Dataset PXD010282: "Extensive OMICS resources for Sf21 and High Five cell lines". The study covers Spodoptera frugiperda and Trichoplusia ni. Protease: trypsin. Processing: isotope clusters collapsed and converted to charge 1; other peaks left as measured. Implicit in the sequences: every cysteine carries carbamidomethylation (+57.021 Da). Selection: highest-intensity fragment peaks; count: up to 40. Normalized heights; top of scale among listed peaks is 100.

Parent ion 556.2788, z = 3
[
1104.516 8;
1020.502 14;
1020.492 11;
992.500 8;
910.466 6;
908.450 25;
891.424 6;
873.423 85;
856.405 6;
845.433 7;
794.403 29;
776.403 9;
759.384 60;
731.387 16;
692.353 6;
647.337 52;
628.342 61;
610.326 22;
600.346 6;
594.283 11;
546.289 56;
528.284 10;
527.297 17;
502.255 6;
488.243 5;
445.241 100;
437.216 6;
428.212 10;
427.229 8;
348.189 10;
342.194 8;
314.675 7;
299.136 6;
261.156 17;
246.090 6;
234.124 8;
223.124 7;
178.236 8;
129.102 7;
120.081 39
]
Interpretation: LRQETMNFTTPSNK
Probability: 0.99
PTMs: none
Molecular formula: C70H115N21O24S
Calculated mass: 1665.8145 Da
Intensity explained: 91%
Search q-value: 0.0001
Protein match: Replication factor C subunit 3 (LOC113497908, A0A7E5VYU3)
Taxon: Trichoplusia ni
Residues the ladder does not order: L1-E4, N13-K14
Matched peaks: [(261.16, "y2"), (348.19, "y3"), (445.24, "y4"), (223.12, "y4++"), (546.29, "y5"), (647.34, "y6"), (794.40, "y7"), (908.45, "y8"), (527.30, "b4"), (628.34, "b5"), (314.68, "b5++"), (759.38, "b6"), (873.42, "b7"), (437.22, "b7++"), (1020.49, "b8"), (129.10, "y1-H2O"), (427.23, "y4-H2O"), (428.21, "y4-NH3"), (528.28, "y5-H2O"), (776.40, "y7-H2O"), (891.42, "y8-NH3"), (610.33, "b5-H2O"), (856.41, "b7-NH3"), (1104.52, "b9-NH3"), (600.35, "a5"), (731.39, "a6"), (845.43, "a7"), (992.50, "a8"), (246.09, "int. MN"), (299.14, "int. PSN"), (120.08, "immonium F")]